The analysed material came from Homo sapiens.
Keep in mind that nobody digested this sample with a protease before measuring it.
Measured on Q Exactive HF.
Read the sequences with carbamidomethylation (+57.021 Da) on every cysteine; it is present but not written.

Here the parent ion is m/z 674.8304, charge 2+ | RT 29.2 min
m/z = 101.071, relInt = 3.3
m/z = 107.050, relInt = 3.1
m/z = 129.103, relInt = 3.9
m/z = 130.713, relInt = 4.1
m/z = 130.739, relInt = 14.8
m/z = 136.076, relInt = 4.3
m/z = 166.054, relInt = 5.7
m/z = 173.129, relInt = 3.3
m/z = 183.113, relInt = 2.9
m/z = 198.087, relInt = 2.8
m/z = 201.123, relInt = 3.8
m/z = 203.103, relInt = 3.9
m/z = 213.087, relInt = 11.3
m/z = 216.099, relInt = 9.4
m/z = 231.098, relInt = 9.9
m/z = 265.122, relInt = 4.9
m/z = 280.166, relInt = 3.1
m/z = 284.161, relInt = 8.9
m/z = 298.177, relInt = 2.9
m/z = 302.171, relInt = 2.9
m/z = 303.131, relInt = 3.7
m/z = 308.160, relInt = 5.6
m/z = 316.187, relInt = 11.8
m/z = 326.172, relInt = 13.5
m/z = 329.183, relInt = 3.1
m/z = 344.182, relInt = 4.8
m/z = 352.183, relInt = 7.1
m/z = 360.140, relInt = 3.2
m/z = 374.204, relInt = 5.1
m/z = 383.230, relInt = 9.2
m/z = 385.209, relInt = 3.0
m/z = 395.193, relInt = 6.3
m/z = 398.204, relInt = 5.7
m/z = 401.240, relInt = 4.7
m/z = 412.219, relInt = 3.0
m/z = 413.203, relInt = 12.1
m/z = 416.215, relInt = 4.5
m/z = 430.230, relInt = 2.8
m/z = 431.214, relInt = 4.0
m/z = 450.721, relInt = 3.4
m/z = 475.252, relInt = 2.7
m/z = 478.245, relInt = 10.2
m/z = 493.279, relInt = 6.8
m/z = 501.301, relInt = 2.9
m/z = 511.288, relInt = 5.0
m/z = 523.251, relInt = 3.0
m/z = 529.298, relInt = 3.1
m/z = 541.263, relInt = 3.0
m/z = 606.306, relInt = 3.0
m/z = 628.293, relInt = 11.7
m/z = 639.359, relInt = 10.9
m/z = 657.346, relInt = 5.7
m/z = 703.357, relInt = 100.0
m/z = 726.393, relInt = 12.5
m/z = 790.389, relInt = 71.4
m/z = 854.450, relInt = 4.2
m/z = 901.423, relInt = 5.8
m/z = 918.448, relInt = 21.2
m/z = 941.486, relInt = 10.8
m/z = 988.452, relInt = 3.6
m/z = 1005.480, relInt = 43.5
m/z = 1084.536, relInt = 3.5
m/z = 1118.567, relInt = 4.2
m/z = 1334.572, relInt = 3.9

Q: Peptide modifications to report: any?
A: Yes, it bears oxidation on M12.

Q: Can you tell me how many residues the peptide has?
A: Residue count: 12.

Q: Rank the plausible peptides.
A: ETLSQSPQGRVM(ox)
Conf.: near certain
Lower-ranked matches: n/a

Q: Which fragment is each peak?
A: 703.357 is y6+, 790.389 is y7+, 1005.480 is y9+, 918.448 is y8+, 326.172 is b3-H2O+, 726.393 is y7-CH4SO+, 413.203 is b4-H2O+, 316.187 is a3+, 628.293 is b6-H2O+, 213.087 is b2-H2O+, 639.359 is y6-CH4SO+, 941.486 is y9-CH4SO+, 478.245 is y4+, 231.098 is b2+, 216.099 is int SQ, 284.161 is int TLS-H2O, 352.183 is y6++, 901.423 is y8-NH3+, 166.054 is y1+, 265.122 is y2+, 344.182 is b3+, 416.215 is int LSQS, 854.450 is y8-CH4SO+, 1118.567 is y10+, 431.214 is b4+, 203.103 is a2+, 201.123 is y2-CH4SO+, 303.131 is int SQS, 988.452 is y9-NH3+, 1084.536 is b10+, 450.721 is y8-H2O++, 101.071 is imm(Q), 329.183 is int LSQ, 606.306 is y5+, 541.263 is b5-H2O+, 302.171 is int TLS, 198.087 is int SQ-H2O, 430.230 is int TLSQ

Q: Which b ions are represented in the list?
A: b2, b3, b4 and b10.

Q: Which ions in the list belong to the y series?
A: y1, y2, y4, y5, y6, y7, y8, y9 and y10.

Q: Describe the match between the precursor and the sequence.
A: The calculated m/z comes out at 674.8299, for an error of +0.7 ppm.